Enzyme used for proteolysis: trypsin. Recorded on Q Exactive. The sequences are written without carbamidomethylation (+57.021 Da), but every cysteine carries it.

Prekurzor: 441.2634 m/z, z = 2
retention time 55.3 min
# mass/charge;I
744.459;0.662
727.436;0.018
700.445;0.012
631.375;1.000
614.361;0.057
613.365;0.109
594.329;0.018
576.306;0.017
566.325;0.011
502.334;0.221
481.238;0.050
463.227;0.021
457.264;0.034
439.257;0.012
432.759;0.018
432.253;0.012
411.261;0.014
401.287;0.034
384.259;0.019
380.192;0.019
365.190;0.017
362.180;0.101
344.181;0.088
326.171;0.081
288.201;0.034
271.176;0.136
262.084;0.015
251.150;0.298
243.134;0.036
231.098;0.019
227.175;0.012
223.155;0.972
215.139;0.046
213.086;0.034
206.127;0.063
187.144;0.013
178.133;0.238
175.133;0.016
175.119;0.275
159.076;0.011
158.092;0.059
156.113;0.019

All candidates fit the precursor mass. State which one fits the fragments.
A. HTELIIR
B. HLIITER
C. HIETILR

The peptide is HIETILR (C). For the b and y ions, the match counts are 6 for A, 4 for B and 10 for C.

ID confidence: 99%
Interpreted peaks: 158.092 (y1-NH3); 175.119 (y1); 187.144 (int TI-CO); 213.086 (int ET-H2O); 215.139 (int TI); 223.155 (a2); 227.175 (int IL); 231.098 (int ET); 243.134 (int IE); 251.150 (b2); 271.176 (y2-NH3); 288.201 (y2); 326.171 (int IET-H2O); 344.181 (int IET); 362.180 (b3-H2O); 380.192 (b3); 384.259 (y3-NH3); 401.287 (y3); 432.253 (precursor-H2O^2); 457.264 (int IETI); 463.227 (b4-H2O); 481.238 (b4); 502.334 (y4); 566.325 (a5); 594.329 (b5); 613.365 (y5-H2O); 631.375 (y5); 727.436 (y6-NH3); 744.459 (y6)